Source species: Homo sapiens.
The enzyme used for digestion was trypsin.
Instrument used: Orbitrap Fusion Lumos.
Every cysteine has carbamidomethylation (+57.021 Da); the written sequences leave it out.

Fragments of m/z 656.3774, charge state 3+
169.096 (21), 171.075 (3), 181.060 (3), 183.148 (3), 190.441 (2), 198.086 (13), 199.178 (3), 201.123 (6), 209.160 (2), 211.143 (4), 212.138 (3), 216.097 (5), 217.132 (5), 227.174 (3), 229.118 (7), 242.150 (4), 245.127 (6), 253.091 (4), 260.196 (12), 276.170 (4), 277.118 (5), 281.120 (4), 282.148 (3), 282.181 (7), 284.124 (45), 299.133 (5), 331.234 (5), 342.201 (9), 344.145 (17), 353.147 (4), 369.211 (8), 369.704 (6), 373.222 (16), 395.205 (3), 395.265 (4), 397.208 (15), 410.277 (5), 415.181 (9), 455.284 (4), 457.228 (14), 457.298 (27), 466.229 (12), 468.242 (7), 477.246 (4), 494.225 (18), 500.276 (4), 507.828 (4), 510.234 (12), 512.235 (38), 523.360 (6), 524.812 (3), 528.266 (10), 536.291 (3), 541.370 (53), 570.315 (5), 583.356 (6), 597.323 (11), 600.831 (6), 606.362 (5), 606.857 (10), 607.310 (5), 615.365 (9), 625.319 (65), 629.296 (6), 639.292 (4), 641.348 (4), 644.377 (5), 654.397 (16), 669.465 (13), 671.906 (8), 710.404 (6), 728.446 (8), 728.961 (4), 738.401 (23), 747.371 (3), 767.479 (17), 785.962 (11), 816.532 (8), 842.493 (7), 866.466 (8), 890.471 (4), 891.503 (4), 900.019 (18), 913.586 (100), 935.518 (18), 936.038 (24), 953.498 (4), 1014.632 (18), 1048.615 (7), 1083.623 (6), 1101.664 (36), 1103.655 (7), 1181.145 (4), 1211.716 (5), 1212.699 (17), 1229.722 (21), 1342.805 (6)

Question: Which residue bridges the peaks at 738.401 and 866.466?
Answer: The spacing of 128.065 matches glutamine (Q), whose residue mass is 128.059.

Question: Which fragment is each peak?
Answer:
m/z 260.196: y2
m/z 331.234: y3
m/z 541.370: y5
m/z 669.465: y6
m/z 816.532: y7
m/z 913.586: y8
m/z 457.298: y8(2+)
m/z 1014.632: y9
m/z 1101.664: y10
m/z 1229.722: y11
m/z 615.365: y11(2+)
m/z 1342.805: y12
m/z 671.906: y12(2+)
m/z 728.446: y13(2+)
m/z 785.962: y14(2+)
m/z 900.019: y16(2+)
m/z 169.096: b2
m/z 284.124: b3
m/z 397.208: b4
m/z 512.235: b5
m/z 625.319: b6
m/z 738.401: b7
m/z 866.466: b8
m/z 953.498: b9
m/z 1211.716: y11-18
m/z 1212.699: y11-17
m/z 606.362: y11-18(2+)
m/z 606.857: y11-17(2+)
m/z 891.503: y16-17(2+)
m/z 494.225: b5-18
m/z 607.310: b6-18
m/z 369.211: a4
m/z 597.323: a6
m/z 710.404: a7
m/z 183.148: int(PL-28)
m/z 198.086: int(QS-18)
m/z 199.178: int(LI-28)
m/z 201.123: int(DL-28)
m/z 211.143: int(PL)
m/z 216.097: int(QS)
m/z 217.132: int(PF-28)
m/z 227.174: int(LI)
m/z 229.118: int(DL)
m/z 242.150: int(IQ)
m/z 245.127: int(PF)
m/z 276.170: int(FK)
m/z 282.181: int(PLA)
m/z 342.201: int(LDL)
m/z 344.145: int(DLD)
m/z 373.222: int(PFK)
m/z 395.265: int(PLAL)
m/z 410.277: int(KPLA)
m/z 415.181: int(ADLD)
m/z 455.284: int(LDLI)
m/z 457.228: int(DLDL)
m/z 583.356: int(PFKPL)
m/z 654.397: int(PFKPLA)

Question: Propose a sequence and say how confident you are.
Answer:
1. PADLDLIQSTPFKPLALK (99%)